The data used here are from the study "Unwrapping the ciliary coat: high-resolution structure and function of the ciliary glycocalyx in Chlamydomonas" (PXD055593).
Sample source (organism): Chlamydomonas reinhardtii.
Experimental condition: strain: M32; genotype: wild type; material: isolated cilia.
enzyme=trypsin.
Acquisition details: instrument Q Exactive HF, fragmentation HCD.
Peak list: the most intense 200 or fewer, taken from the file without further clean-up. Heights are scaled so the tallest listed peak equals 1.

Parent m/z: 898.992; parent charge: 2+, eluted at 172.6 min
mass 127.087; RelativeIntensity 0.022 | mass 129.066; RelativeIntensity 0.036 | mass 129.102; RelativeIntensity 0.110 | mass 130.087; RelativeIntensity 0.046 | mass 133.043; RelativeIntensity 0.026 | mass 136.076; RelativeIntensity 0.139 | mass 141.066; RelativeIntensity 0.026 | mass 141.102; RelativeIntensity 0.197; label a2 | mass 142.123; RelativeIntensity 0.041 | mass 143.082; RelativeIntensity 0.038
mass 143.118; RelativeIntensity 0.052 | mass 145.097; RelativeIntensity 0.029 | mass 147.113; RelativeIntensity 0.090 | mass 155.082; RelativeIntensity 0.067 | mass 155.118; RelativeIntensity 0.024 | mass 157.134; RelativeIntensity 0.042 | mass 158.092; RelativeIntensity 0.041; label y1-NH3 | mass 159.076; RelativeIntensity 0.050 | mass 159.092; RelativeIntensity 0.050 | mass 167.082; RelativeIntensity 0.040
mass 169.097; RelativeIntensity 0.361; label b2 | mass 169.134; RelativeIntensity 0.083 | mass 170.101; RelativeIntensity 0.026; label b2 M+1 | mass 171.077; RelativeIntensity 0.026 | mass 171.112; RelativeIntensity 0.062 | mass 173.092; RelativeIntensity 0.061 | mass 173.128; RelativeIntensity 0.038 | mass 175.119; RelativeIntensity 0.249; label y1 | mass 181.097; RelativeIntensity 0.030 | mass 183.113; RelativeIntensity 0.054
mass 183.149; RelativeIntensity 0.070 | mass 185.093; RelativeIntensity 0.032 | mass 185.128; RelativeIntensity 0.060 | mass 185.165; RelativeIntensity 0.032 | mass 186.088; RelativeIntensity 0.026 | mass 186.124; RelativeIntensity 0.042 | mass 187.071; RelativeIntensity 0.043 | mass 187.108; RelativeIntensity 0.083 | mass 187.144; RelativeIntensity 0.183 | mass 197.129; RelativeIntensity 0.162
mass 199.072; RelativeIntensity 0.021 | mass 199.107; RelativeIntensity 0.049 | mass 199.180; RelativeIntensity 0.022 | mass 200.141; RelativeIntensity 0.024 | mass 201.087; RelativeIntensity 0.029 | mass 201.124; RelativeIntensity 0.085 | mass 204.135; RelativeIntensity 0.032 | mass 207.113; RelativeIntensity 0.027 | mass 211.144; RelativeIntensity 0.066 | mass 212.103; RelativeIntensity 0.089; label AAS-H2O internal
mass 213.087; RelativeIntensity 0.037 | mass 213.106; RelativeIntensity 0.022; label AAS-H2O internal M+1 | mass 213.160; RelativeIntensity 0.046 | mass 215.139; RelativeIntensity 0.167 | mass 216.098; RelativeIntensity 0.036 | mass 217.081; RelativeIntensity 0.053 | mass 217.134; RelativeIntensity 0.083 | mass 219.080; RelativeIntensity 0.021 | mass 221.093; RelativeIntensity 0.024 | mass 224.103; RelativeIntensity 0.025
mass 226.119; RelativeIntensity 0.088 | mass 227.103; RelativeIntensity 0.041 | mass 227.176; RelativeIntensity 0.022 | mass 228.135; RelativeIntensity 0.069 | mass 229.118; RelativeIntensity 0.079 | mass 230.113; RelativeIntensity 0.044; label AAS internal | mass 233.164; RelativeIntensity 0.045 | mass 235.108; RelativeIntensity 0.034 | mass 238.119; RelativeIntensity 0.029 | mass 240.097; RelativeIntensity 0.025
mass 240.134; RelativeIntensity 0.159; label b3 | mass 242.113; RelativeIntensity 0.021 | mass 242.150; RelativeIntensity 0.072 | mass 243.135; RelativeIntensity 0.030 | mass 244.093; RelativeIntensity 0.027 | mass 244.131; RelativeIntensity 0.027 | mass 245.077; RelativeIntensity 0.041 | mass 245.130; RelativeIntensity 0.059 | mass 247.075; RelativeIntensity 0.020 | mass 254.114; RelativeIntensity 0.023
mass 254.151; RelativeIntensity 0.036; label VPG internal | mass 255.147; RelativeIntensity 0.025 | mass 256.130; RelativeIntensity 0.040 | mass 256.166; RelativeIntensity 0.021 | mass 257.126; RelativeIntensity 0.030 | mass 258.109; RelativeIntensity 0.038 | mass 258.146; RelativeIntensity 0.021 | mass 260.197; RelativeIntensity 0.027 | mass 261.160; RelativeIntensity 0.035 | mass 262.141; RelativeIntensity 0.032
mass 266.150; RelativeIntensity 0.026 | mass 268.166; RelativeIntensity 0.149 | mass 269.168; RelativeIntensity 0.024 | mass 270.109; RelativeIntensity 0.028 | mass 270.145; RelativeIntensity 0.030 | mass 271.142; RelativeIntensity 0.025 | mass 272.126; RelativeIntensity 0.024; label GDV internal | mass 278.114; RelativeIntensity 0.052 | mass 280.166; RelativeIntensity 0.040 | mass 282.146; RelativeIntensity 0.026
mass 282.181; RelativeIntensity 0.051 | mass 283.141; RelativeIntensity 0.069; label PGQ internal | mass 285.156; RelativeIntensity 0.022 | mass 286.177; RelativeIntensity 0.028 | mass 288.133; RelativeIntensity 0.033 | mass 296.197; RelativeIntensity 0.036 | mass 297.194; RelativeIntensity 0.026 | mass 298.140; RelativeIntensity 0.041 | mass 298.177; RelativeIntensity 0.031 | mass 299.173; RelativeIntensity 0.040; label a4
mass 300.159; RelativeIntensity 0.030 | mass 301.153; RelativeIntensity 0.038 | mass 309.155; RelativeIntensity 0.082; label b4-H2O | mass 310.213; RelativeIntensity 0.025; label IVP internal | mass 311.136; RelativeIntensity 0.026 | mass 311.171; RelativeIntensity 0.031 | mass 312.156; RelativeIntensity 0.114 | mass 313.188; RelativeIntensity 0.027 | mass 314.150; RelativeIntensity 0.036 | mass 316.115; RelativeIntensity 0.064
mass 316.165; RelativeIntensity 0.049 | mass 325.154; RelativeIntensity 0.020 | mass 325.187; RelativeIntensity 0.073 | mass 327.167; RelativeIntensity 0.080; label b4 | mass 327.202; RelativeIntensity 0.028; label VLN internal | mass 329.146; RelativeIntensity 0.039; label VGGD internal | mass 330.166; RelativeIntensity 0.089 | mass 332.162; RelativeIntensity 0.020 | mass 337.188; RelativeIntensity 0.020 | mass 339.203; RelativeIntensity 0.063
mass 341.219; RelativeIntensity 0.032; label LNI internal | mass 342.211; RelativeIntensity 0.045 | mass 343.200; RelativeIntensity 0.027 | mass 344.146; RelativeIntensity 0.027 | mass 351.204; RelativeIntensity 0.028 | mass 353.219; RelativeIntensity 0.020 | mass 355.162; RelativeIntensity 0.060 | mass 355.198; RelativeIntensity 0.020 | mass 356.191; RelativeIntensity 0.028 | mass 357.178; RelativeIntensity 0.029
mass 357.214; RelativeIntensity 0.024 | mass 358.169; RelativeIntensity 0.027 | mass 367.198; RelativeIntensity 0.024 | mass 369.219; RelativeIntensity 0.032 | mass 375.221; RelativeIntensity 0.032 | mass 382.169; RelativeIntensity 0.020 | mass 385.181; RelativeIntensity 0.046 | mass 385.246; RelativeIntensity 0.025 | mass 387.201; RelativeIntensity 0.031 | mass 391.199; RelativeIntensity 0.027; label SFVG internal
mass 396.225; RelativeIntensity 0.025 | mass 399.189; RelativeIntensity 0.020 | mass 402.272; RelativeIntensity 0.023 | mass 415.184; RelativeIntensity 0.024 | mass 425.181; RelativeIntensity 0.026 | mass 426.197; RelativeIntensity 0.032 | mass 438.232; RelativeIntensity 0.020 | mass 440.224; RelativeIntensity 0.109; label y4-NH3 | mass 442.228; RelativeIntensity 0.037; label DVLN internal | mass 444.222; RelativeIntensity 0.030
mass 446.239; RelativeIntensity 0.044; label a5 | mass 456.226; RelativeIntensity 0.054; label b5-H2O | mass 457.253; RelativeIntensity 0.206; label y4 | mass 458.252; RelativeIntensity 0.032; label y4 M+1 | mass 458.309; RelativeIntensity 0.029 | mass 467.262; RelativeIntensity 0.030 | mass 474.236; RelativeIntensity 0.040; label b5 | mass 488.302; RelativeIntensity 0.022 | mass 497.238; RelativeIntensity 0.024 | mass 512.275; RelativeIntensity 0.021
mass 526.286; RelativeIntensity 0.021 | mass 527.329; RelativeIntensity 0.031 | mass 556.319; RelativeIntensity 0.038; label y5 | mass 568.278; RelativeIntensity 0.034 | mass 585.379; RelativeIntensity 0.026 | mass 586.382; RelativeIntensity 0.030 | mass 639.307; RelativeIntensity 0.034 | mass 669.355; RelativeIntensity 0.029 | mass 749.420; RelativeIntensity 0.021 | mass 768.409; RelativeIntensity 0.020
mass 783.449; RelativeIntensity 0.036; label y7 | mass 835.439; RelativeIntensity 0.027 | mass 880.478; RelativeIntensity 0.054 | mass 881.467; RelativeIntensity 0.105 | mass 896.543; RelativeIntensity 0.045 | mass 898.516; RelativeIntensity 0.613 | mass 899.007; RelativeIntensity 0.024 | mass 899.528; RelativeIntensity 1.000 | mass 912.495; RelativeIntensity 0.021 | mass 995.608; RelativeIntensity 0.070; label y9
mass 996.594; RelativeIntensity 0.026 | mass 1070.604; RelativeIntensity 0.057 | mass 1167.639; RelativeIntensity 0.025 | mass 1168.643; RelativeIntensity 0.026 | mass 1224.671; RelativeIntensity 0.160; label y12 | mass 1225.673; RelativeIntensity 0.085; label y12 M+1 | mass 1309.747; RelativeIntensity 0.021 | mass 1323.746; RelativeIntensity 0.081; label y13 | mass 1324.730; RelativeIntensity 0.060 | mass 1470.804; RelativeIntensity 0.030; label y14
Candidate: PAASFVGGDVLNIVPGQR 99%
Mods: none
Cleavages seen: 10 of 17
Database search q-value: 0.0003
Measured neutral mass: 1795.969 Da
Order not fixed by the main ion series: P1-A2, G7-D9, V10-L11, N12-I13, P15-Q17